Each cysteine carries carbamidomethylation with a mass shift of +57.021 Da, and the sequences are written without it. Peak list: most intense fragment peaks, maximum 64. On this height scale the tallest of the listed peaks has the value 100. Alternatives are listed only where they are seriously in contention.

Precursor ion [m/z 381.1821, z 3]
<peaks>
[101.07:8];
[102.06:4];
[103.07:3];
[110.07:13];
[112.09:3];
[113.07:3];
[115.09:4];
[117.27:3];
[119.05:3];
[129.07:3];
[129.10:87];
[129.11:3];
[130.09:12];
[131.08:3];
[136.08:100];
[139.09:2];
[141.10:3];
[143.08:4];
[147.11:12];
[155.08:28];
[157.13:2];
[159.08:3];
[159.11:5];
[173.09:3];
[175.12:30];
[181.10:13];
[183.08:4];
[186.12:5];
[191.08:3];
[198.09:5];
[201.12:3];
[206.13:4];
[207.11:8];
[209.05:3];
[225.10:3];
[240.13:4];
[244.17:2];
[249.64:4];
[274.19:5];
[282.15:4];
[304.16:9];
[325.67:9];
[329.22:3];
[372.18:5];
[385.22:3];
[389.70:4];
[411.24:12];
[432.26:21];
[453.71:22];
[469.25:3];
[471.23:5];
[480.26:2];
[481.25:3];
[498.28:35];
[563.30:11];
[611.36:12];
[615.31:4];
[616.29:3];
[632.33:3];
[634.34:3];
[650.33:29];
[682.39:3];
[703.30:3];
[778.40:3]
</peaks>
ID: EAYQSMKER
Assignment confidence: 99%
Intensity explained: 41%
Protein's organism: Homo sapiens
Neutral mass: 1140.524 Da
Order not shown by the fragments: E1-A2
What each peak is: immonium Y at 136.08, y1 at 175.12, y5 at 650.33, y3 at 432.26, y4 at 563.30, y5²⁺ at 325.67, y2 at 304.16, immonium Q at 101.07, y7²⁺ at 471.23, y4²⁺ at 282.15, a1 at 102.06, y6²⁺ at 389.70, b2-H2O at 183.08, y6 at 778.40, y5-H2O at 632.33, immonium R at 129.11, a2 at 173.09, immonium R-NH3 at 112.09

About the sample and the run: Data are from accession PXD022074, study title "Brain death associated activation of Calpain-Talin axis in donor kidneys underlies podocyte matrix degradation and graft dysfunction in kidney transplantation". Species of origin: Homo sapiens. Biopsies homogenised in RIPA with inhibitors; pools of five per outcome separated by SDS-PAGE, lanes cut into horizontal slices, in-gel reduction, alkylation and trypsin digestion; nano-UHPLC-MS/MS on Q Exactive HF, label-free. Sample details: run type: fraction series; material: kidney cortex biopsy, pooled; fraction: gel slice 19. The proteins were cleaved with trypsin. Instrument of acquisition: Q Exactive HF.